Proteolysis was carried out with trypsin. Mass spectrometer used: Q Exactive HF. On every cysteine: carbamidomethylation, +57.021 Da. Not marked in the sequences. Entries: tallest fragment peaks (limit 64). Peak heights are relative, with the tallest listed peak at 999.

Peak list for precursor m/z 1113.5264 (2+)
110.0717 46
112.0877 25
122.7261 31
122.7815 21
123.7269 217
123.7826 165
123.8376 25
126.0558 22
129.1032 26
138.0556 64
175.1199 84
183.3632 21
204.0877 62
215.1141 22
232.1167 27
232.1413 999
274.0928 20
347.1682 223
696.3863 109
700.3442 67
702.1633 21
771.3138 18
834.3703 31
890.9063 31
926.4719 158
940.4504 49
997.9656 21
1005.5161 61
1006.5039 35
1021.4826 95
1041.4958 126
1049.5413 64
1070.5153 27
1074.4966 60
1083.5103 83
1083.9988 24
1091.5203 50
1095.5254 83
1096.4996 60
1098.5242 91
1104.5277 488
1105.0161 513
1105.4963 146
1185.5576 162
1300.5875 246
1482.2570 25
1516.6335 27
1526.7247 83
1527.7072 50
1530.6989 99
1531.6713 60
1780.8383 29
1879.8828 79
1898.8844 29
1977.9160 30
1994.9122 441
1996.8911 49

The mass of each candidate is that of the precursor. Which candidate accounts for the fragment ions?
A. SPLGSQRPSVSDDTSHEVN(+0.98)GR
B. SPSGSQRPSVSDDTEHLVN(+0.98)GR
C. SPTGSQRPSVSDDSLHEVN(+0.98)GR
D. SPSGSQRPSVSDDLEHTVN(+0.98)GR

B. The matched b and y ions number 10 for A, 19 for B, 10 for C and 17 for D.

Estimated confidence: 0.99
What each peak is: 232.14 is y2, 1105.02 is p-17^2+, 1104.53 is p-18^2+, 1994.91 is b19, 1300.59 is b13, 347.17 is y3, 1185.56 is b12, 926.47 is y8, 1041.50 is y9, 696.39 is y6, 1021.48 is y19^2+, 175.12 is y1, 1526.72 is y14, 1879.88 is b18, 700.34 is b7, 940.45 is b18^2+, 110.07 is immonium H, 834.37 is b16^2+, 890.91 is b17^2+, 1977.92 is b19-17, 1780.84 is b17, 1070.52 is b11, 112.09 is immonium R-17, 215.11 is y2-17, 997.97 is b19^2+